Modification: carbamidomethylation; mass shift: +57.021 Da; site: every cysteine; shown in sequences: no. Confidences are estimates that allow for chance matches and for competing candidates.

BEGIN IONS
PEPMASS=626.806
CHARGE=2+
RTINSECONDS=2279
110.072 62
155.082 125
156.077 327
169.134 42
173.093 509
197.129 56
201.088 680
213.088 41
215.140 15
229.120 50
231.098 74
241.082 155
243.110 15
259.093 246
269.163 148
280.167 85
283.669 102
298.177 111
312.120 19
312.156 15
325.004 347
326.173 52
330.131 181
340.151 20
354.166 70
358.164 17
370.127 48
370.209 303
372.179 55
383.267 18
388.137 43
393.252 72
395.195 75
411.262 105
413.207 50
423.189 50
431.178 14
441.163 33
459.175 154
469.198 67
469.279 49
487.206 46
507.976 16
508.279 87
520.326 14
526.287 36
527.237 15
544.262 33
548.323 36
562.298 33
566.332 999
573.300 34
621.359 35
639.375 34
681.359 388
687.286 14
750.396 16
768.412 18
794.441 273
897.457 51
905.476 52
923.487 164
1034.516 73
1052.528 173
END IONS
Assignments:
156.08,y1 +H
269.16,y2 +L
370.21,y3 +T
469.28,y4 +V
566.33,y5 +P
283.67,y5++
681.36,y6 +D
794.44,y7 +L
923.49,y8 +E
1052.53,y9 +E
201.09,b2 +AE
330.13,b3 +E
459.18,b4 +E
687.29,b6 +LD
548.32,y5-H2O
905.48,y8-H2O
1034.52,y9-H2O
312.12,b3-H2O
441.16,b4-H2O
173.09,a2
431.18,a4
169.13,internal-PV-CO
197.13,internal-PV
213.09,internal-DP
215.14,internal-TL
229.12,internal-LD
231.10,internal-EE-CO
241.08,internal-EE-H2O
259.09,internal-EE
280.17,internal-PVT-H2O
298.18,internal-PVT
312.16,internal-DPV
326.17,internal-LDP
340.15,internal-ELD-H2O
354.17,internal-EEL-H2O
358.16,internal-ELD
370.13,internal-EEE-H2O
372.18,internal-EEL
388.14,internal-EEE
411.26,internal-PVTL
413.21,internal-DPVT
487.21,internal-EELD
110.07,Imm-H
Candidates, best first:
1. AEEELDPVTLH, 99%
Molecular formula: C54H85N13O21; Theoretical neutral mass: 1251.5983 Da; Bond coverage: 9 of 10

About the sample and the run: Organism: Homo sapiens. Fragmentation method: HCD.